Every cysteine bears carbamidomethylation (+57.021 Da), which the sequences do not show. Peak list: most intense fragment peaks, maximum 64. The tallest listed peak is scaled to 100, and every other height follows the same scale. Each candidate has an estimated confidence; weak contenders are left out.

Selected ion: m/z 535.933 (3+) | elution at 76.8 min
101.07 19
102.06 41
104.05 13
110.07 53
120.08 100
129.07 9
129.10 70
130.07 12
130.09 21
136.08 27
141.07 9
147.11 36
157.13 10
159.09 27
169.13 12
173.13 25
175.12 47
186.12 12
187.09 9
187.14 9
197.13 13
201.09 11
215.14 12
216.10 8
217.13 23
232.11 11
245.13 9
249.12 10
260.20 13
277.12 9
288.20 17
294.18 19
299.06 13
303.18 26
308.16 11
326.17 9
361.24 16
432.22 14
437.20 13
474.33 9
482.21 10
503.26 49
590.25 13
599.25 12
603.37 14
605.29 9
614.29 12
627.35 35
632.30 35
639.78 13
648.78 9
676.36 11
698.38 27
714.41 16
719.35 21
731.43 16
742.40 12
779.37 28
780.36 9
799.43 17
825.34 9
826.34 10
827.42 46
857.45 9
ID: IRDLEAEFEAEQR, probability 0.99
PTMs: none; Chemical formula: C68H108N20O25; Monoisotopic mass: 1604.7794 Da; Backbone bonds with an ion: 8 of 12; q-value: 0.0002; Neutral mass: 1604.777 Da
What each peak is: 101.07 is immonium Q | 102.06 is immonium E | 120.08 is immonium F | 175.12 is y1+ | 303.18 is y2+ | 432.22 is y3+ | 503.26 is y4+ | 614.29 is y5-H2O+ | 627.35 is b5+ | 632.30 is y5+ | 698.38 is b6+ | 779.37 is y6+ | 799.43 is a7+ | 827.42 is b7+

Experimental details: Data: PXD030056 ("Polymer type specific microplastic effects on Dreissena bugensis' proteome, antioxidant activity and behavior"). The sample originates from Dreissena rostriformis bugensis. Experimental condition: material: digestive gland. Proteolysis: trypsin. Instrument for these spectra: Q Exactive HF-X.